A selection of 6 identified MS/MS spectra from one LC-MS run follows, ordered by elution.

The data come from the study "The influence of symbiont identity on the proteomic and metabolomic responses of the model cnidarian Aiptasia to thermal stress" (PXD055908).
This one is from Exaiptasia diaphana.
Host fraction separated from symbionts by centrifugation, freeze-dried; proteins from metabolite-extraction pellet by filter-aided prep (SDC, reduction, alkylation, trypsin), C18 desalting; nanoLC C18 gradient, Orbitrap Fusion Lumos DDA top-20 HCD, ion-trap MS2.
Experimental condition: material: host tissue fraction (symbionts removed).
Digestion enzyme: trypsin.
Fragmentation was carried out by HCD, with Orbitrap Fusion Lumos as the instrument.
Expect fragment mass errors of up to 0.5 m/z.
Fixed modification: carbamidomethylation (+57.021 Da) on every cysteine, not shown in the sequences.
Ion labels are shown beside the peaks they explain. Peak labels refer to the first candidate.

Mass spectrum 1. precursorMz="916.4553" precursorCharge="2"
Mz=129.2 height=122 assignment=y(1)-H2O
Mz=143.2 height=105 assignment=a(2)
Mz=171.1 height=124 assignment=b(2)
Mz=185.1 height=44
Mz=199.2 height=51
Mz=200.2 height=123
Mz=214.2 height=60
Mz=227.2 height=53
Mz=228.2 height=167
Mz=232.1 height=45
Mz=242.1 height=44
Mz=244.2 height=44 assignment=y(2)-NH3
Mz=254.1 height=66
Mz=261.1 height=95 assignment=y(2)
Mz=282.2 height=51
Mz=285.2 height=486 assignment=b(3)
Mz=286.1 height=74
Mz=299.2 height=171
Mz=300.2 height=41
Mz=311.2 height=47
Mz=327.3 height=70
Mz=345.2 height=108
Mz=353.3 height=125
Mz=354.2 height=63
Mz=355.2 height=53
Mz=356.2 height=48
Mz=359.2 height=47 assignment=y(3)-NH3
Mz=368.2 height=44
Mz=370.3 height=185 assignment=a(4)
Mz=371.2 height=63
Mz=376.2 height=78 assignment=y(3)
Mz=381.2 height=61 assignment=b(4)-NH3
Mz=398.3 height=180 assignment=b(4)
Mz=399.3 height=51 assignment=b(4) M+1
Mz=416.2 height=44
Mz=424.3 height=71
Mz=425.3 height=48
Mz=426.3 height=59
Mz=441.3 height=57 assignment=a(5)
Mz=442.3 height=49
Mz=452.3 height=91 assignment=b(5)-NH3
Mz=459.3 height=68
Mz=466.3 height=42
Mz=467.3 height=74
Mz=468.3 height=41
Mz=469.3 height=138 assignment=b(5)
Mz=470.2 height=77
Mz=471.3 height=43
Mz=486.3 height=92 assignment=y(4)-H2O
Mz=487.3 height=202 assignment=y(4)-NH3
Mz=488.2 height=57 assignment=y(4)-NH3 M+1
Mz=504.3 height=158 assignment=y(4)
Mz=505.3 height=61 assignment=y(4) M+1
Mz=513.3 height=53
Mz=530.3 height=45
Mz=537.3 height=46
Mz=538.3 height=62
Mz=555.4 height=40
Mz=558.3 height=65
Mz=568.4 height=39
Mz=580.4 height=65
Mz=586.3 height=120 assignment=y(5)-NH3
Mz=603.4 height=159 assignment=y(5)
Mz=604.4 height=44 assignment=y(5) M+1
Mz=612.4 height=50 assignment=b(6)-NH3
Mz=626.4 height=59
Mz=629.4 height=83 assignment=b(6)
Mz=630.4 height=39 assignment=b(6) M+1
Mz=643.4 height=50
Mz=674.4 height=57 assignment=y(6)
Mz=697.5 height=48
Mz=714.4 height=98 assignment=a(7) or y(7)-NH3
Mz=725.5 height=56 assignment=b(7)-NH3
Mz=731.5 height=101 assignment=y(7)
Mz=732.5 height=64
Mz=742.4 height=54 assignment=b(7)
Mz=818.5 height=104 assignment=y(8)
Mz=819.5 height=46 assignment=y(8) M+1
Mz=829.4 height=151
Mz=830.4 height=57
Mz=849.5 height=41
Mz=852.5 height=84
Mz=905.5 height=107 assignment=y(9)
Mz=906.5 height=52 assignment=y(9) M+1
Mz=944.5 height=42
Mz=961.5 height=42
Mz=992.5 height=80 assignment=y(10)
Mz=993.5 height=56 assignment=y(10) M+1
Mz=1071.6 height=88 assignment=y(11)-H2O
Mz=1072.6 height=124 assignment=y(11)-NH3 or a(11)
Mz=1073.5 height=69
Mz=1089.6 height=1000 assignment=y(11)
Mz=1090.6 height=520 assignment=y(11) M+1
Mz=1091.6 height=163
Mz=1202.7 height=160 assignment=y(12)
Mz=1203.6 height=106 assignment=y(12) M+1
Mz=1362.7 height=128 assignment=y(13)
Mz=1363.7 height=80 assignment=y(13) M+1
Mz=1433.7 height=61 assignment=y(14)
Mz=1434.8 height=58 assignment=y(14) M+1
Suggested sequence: AVNLACLPSSSGAVQDNK via the M+1 peak
Certainty: 99%
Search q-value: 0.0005
Organism: Exaiptasia diaphana

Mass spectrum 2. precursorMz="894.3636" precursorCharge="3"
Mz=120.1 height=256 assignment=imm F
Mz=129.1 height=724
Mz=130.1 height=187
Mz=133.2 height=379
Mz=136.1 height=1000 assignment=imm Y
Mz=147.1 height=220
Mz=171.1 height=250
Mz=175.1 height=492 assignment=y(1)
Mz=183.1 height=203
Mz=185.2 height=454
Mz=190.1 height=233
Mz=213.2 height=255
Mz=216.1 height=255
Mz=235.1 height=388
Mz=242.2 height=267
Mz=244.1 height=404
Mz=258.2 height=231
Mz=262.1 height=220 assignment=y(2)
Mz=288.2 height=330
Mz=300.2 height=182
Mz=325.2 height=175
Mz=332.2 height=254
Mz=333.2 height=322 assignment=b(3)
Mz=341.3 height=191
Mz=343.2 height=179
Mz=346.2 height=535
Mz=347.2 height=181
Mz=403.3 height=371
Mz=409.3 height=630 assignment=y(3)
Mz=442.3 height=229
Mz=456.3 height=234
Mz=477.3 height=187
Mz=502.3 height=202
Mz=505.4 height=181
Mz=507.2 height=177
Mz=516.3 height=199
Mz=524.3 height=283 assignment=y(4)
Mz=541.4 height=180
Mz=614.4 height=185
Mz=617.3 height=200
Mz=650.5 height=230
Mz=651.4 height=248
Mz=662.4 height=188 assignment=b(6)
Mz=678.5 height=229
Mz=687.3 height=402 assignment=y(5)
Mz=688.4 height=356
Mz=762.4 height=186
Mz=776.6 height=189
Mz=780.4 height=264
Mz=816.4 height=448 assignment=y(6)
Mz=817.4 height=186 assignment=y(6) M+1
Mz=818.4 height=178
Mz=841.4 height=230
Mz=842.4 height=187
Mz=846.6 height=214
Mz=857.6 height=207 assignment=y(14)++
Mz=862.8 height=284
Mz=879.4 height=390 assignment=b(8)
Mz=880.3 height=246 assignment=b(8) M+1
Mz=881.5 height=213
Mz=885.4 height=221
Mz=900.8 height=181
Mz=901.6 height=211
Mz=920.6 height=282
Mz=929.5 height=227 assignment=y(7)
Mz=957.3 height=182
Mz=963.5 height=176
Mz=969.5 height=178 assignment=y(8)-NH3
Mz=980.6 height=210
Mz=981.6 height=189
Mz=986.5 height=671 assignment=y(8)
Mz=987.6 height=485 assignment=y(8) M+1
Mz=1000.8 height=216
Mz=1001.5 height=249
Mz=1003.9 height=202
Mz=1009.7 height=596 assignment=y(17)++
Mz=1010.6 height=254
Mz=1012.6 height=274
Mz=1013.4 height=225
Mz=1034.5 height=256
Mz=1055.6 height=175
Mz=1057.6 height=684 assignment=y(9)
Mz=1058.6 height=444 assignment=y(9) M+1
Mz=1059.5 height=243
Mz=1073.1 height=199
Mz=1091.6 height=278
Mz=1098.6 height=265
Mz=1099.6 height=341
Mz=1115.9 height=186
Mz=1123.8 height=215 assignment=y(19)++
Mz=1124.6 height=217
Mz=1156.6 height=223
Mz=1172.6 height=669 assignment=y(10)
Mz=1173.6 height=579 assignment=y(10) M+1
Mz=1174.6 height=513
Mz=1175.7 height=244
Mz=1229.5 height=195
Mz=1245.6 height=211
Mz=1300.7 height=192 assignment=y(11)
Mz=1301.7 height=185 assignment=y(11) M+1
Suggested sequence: DGCTNNGCSYSYKDAGLEYDFSR via the M+2 peak
Certainty: 95%

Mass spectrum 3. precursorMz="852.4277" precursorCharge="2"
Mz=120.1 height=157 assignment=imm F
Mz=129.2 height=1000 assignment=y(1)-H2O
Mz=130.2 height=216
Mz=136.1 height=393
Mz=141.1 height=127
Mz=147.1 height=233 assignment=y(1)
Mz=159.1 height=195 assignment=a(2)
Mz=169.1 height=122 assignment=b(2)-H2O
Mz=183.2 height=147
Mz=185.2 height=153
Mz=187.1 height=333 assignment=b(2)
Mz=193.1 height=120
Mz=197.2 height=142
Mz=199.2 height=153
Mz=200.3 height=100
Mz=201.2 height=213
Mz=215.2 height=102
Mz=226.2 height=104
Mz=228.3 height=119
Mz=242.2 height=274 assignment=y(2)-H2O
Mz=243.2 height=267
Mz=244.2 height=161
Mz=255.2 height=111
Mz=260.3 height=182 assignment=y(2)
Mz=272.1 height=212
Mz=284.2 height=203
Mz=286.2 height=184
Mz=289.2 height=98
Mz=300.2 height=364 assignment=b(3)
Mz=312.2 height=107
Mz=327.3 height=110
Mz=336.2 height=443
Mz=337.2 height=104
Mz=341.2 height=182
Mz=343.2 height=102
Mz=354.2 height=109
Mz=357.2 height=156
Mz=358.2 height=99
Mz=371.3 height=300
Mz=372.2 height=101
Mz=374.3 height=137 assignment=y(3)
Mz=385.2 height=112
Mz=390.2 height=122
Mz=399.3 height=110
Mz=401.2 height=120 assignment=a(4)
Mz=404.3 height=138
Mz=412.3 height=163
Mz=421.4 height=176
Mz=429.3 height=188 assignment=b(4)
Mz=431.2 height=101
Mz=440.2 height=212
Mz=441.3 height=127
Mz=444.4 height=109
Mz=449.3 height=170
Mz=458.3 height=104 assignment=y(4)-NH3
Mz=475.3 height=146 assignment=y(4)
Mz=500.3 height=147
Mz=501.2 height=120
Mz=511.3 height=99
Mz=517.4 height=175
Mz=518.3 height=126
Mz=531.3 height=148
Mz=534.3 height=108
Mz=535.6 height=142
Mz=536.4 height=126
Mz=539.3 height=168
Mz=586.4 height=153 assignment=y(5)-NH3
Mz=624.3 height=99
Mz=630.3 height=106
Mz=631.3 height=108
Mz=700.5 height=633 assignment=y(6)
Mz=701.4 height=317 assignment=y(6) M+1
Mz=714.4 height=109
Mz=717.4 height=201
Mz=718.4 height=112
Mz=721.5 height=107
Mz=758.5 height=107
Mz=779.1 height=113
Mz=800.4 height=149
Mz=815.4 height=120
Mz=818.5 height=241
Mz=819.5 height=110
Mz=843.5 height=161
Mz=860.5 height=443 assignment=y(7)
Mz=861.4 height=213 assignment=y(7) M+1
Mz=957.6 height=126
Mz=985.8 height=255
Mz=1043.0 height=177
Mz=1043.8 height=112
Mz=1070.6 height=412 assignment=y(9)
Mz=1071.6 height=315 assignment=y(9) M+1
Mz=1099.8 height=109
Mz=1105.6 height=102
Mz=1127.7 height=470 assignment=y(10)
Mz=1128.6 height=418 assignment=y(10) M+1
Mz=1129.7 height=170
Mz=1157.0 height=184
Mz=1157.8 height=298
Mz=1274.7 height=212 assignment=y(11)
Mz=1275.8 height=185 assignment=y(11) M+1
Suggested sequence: DALEFGPICPQTNLK via the M+1 peak
Certainty: 99%
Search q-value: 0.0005
Organism: Exaiptasia diaphana

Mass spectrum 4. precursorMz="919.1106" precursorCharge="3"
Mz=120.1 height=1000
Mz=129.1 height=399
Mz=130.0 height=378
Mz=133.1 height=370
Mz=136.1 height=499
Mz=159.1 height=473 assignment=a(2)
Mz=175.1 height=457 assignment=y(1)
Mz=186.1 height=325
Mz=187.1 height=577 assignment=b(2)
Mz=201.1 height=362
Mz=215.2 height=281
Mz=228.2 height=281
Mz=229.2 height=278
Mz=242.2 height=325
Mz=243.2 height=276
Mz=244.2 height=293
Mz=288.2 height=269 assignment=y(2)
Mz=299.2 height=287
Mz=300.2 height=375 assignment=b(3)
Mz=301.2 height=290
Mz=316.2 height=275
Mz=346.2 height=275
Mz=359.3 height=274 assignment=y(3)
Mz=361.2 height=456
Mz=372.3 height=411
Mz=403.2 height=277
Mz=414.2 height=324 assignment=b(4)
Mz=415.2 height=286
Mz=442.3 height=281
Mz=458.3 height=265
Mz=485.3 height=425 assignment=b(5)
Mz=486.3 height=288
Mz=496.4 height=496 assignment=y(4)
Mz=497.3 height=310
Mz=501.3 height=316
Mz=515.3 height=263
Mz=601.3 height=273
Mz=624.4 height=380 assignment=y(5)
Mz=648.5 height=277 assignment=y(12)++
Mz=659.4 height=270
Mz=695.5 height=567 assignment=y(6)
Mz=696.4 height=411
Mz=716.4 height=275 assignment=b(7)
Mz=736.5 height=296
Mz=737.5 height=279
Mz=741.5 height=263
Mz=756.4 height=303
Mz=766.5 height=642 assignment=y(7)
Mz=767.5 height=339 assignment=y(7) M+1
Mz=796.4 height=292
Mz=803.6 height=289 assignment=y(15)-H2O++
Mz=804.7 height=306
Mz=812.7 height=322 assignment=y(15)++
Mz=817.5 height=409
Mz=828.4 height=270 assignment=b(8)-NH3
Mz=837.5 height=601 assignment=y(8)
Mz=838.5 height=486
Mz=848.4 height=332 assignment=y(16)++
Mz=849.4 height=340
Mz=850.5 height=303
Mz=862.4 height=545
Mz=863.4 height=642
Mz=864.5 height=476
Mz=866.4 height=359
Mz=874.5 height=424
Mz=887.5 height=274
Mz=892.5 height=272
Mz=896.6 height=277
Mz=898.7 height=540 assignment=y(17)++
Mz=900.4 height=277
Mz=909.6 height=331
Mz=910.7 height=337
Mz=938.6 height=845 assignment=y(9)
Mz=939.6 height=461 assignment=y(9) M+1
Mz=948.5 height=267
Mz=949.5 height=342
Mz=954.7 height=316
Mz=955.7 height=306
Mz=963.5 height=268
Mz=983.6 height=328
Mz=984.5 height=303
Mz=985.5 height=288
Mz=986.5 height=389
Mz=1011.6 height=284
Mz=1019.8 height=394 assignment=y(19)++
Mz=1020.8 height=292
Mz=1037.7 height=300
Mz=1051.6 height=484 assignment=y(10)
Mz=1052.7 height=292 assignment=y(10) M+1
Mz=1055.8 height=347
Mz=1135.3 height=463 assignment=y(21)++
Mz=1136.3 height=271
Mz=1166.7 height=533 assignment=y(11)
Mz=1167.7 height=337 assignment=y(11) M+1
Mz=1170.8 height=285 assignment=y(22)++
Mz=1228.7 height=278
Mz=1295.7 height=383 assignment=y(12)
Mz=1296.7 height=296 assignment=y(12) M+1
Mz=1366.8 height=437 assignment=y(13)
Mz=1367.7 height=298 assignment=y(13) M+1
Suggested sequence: DAINACAEITAQEAEDLTAAAQHALR via the M+2 peak
Certainty: 98%
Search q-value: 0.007
Organism: Exaiptasia diaphana

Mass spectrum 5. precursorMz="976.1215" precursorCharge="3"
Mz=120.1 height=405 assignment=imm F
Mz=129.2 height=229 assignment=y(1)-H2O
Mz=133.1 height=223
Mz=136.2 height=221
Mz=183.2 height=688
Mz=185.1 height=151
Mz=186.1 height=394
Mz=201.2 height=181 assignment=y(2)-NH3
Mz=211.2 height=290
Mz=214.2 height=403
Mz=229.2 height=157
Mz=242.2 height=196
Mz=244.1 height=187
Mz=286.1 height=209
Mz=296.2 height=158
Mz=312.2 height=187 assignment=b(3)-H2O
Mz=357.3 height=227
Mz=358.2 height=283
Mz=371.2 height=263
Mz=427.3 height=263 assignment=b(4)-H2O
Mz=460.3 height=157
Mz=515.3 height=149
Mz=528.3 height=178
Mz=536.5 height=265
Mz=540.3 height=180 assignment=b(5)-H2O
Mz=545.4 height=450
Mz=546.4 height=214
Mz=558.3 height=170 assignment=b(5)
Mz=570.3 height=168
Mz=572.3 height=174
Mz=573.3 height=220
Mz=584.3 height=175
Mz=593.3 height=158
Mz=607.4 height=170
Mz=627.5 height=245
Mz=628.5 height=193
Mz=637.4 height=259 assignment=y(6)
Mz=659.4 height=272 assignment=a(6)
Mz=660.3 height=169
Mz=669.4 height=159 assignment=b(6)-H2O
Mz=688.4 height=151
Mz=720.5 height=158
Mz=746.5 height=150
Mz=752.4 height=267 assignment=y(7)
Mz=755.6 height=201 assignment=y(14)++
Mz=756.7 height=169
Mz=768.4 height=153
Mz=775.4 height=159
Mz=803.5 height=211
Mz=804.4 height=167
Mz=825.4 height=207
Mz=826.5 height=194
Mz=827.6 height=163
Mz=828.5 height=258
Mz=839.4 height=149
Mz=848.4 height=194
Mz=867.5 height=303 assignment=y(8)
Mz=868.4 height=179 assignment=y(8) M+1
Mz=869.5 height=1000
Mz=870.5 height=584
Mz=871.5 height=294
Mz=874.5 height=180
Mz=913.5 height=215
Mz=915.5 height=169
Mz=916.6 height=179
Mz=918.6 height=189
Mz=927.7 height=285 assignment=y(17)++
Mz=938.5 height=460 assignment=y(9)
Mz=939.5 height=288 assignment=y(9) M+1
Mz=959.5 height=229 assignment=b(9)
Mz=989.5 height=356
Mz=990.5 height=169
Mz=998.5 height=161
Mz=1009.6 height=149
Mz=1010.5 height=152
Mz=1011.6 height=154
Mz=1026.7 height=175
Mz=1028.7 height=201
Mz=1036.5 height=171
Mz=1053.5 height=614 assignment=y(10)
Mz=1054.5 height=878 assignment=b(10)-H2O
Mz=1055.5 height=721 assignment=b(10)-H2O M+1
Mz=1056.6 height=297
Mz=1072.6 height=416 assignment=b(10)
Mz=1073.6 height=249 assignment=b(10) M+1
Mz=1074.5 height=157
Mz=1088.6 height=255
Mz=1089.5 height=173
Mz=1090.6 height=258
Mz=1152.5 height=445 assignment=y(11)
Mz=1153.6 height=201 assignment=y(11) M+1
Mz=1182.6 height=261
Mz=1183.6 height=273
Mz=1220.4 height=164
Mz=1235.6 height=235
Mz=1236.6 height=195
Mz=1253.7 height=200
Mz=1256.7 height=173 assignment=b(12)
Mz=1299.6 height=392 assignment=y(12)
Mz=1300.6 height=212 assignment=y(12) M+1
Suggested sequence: ESIDLETGNLLACPIFVDADDTGM[Oxidation]NAK via the M+1 peak
Certainty: 99%
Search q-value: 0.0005
Organism: Exaiptasia diaphana

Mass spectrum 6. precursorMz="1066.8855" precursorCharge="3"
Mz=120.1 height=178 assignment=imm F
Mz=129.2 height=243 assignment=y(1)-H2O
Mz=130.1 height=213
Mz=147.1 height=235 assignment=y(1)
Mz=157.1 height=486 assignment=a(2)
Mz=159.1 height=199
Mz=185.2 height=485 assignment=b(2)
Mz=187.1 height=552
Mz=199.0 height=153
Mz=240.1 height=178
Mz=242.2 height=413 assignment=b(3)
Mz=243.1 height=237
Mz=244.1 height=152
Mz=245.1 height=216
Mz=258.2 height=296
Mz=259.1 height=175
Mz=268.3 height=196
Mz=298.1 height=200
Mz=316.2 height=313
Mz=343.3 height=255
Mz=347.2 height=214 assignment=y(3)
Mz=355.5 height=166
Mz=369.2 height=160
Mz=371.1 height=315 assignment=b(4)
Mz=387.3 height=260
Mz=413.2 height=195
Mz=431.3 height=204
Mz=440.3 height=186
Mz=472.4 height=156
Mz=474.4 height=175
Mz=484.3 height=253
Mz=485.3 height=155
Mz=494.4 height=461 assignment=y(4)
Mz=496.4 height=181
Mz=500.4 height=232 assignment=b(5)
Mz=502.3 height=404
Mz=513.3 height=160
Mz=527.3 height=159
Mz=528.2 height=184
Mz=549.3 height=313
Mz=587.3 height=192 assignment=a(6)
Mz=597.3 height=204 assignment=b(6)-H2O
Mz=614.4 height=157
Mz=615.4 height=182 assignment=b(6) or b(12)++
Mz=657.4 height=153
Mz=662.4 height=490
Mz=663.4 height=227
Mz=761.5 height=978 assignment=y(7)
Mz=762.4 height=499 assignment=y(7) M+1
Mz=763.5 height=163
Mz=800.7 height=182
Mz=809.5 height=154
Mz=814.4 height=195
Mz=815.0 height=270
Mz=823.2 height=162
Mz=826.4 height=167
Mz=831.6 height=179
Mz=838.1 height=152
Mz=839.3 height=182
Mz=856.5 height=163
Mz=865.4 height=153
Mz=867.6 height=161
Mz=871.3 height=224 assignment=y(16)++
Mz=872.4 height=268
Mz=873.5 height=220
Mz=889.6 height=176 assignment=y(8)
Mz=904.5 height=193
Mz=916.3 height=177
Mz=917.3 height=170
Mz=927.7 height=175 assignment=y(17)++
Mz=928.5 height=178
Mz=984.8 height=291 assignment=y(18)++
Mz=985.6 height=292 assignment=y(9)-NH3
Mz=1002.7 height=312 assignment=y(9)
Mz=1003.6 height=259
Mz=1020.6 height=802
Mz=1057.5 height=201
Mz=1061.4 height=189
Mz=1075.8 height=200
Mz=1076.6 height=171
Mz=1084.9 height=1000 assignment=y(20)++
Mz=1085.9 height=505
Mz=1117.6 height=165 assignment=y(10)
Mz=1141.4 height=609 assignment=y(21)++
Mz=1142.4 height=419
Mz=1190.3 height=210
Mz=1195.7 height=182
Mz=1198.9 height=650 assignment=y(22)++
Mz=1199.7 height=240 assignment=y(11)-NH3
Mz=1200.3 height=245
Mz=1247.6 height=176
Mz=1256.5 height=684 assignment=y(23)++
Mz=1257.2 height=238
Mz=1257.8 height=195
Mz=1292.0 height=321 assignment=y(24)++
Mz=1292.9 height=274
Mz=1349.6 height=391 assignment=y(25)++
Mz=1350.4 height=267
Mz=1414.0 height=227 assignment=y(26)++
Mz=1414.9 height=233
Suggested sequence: LAGEEDADDIEANLLRPTGVDLQPGIFSIK via the M+2 peak
Certainty: 95%
Other candidates: LAGEEDADDIEAN[Deamidated]LLRPTGVDLQPGIFSIK via the M+1 peak (confidence 5%)
Either deamidation, or the instrument picked a heavier isotope.
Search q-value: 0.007
Organism: Exaiptasia diaphana